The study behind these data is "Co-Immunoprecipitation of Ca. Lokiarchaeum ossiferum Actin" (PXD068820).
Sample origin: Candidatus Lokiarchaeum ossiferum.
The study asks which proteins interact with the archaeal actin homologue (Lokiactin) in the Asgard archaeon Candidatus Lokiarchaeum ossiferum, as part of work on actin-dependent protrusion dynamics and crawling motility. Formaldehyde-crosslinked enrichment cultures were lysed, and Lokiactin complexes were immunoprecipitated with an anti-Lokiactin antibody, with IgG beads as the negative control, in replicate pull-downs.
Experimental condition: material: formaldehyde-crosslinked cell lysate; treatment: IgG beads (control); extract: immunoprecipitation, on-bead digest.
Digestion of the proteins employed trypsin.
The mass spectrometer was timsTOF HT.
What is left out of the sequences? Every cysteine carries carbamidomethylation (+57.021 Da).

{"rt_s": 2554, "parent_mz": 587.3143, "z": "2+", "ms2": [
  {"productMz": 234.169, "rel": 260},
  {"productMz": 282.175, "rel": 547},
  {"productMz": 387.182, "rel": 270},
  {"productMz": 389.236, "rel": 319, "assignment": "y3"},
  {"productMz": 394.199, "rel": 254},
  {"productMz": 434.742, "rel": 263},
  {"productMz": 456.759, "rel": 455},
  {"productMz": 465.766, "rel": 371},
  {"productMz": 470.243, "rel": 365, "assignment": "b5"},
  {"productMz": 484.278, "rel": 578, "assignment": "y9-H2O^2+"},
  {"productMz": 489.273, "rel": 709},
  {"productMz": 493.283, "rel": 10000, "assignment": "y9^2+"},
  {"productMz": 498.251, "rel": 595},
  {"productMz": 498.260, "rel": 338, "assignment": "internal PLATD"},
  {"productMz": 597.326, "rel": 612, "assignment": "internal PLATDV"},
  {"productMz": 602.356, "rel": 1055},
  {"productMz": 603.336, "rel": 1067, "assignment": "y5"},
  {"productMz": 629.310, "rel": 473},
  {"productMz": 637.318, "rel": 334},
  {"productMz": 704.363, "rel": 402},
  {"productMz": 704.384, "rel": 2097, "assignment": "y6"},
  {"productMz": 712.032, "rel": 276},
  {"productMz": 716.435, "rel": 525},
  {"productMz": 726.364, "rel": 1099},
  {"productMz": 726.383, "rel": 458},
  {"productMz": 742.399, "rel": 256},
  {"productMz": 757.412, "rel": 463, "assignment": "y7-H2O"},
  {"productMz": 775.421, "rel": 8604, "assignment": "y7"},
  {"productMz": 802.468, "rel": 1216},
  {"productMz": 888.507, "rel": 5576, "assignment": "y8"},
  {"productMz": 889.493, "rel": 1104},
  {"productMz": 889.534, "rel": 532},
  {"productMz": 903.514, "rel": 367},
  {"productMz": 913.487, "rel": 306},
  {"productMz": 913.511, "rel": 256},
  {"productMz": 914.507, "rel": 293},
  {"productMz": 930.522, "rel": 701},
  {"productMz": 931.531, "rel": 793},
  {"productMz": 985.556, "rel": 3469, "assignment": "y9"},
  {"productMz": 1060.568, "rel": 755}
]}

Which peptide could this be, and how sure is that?
GMPLATDVELK [0.99]

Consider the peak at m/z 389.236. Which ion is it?
The ion at m/z 389.236 is y3, corresponding to the last 3 residues (ELK), charge 1+.